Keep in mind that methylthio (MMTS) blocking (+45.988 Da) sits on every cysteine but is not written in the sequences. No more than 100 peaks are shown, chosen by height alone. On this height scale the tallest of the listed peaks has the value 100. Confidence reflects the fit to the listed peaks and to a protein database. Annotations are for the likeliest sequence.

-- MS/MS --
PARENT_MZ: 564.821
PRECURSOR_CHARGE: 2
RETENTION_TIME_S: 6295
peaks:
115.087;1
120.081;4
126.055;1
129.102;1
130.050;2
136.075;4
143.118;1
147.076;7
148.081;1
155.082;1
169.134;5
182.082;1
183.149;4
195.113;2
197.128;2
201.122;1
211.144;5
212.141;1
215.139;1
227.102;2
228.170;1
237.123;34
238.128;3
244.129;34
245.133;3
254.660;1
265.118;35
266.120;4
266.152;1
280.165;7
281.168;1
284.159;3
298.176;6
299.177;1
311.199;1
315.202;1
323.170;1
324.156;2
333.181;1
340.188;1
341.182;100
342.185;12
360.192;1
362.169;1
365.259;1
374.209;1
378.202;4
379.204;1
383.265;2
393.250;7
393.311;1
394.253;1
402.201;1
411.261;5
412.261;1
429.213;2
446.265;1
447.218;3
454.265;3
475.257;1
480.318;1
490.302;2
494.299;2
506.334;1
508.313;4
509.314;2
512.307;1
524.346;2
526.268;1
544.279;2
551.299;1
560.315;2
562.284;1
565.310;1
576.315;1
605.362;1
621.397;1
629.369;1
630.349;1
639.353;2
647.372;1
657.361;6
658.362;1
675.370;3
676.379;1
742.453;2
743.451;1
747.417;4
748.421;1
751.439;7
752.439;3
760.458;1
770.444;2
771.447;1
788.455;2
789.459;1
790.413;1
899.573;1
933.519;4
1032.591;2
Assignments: 147.076 is y1, 244.129 is y2, 341.182 is y3, 454.265 is y4, 751.439 is y7, 265.118 is b2, 378.202 is b3, 475.257 is b4, 675.370 is b6, 788.455 is b7, 130.050 is y1-NH3, 227.102 is y2-NH3, 323.170 is y3-H2O, 324.156 is y3-NH3, 360.192 is b3-H2O, 657.361 is b6-H2O, 770.444 is b7-H2O, 237.123 is a2, 647.372 is a6, 760.458 is a7, 183.149 is int(LP-CO), 195.113 is int(PP), 201.122 is int(LS), 211.144 is int(LP), 280.165 is int(PLS-H2O), 298.176 is int(PLS), 374.209 is int(YLP), 411.261 is int(LPLS), 508.313 is int(PLSLP), 605.362 is int(PLSLPP), 136.075 is Imm-Y, 148.081 is y1 13C, 238.128 is a2 13C, 245.133 is y2 13C, 266.120 is b2 13C, 281.168 is int(PLS-H2O) 13C, 299.177 is int(PLS) 13C, 342.185 is y3 13C, 379.204 is b3 13C, 412.261 is int(LPLS) 13C, 509.314 is int(PLSLP) 13C, 658.362 is b6-H2O 13C, 676.379 is b6 13C, 752.439 is y7 13C, 771.447 is b7-H2O 13C, 789.459 is b7 13C
Candidates, best first:
* TYLPLSLPPQ (99%)
Elemental formula: C54H85N11O15; Backbone bonds with an ion: 7 of 9; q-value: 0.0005; Taxon: Rattus norvegicus; Precursor neutral mass: 1127.627 Da

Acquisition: The origin of the sample is Rattus norvegicus. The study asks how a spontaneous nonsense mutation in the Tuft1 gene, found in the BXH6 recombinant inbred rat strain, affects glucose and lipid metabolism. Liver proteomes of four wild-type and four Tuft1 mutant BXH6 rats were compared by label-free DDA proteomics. The sample: strain: BXH6 recombinant inbred; material: liver; genotype: Tuft1 nonsense mutant. Cleaved with trypsin. Run on Orbitrap Exploris 480, fragmented with HCD.